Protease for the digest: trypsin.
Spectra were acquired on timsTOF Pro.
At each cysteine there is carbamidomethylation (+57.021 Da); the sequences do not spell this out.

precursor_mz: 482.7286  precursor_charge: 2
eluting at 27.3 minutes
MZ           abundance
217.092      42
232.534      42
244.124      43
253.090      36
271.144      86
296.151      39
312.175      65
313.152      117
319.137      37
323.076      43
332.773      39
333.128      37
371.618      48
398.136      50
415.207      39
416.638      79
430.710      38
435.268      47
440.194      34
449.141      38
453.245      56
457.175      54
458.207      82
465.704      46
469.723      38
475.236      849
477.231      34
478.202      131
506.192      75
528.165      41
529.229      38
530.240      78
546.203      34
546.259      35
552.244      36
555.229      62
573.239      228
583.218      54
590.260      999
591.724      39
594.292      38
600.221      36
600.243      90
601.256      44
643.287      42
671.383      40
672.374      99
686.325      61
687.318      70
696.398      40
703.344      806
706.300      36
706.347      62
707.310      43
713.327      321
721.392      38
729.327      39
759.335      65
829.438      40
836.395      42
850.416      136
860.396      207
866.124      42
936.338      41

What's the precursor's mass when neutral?
963.443 Da, i.e. (m/z − 1.00728) × 2.

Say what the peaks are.
| m/z | ion |
|---|---|
| 312.175 | y2 |
| 475.236 | y3 |
| 590.260 | y4 |
| 703.344 | y5 |
| 850.416 | y6 |
| 458.207 | y3-NH3 |
| 573.239 | y4-NH3 |
| 686.325 | y5-NH3 |

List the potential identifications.
NFLDYHR, 0.99

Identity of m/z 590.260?
The peak at m/z 590.260 belongs to y4, i.e. the last 4 residues (DYHR), charge 1+.

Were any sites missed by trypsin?
Zero missed sites.

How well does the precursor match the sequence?
Error -14.1 ppm vs. calculated m/z 482.7354.

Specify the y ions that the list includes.
y2, y3, y4, y5 and y6.